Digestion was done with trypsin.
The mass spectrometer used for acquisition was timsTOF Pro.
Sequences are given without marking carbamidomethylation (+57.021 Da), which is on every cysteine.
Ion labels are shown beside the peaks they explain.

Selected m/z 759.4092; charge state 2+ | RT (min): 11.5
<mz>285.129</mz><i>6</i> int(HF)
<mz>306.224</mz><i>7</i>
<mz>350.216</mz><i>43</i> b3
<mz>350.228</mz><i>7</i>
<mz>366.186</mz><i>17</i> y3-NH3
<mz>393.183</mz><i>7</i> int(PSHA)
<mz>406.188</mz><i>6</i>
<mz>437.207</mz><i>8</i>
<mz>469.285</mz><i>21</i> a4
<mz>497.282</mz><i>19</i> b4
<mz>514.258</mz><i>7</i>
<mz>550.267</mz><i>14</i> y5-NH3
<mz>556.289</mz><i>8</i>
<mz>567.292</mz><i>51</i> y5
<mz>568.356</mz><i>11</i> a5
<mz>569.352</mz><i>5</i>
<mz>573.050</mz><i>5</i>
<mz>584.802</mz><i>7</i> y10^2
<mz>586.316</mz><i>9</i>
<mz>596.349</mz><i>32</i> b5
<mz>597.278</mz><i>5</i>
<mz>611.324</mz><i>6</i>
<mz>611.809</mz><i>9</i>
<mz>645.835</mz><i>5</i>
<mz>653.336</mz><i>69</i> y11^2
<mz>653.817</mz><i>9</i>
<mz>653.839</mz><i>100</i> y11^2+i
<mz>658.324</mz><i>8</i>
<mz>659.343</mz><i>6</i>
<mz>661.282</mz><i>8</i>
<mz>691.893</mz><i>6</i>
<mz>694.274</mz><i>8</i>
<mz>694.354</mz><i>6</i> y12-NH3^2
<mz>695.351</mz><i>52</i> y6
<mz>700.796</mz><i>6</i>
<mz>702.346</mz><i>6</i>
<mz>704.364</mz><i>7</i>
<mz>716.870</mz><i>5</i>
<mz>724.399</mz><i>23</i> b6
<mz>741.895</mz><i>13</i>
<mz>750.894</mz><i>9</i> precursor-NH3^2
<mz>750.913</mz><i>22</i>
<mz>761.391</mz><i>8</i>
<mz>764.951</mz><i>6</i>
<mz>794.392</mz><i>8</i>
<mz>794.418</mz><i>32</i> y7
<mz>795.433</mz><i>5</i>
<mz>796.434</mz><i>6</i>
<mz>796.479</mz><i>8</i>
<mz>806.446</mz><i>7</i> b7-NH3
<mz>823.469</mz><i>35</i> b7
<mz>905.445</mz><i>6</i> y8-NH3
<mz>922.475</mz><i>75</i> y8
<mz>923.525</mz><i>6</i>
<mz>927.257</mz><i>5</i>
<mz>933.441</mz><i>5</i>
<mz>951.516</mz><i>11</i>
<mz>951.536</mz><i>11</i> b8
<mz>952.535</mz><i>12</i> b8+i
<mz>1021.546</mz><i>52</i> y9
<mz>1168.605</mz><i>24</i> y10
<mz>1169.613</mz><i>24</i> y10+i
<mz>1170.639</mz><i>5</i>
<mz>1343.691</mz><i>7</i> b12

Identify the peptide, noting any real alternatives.
LVHFVQVQPSHAR
Posterior probability: 0.99

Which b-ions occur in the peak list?
b3, b4, b5, b6, b7, b8 and b12.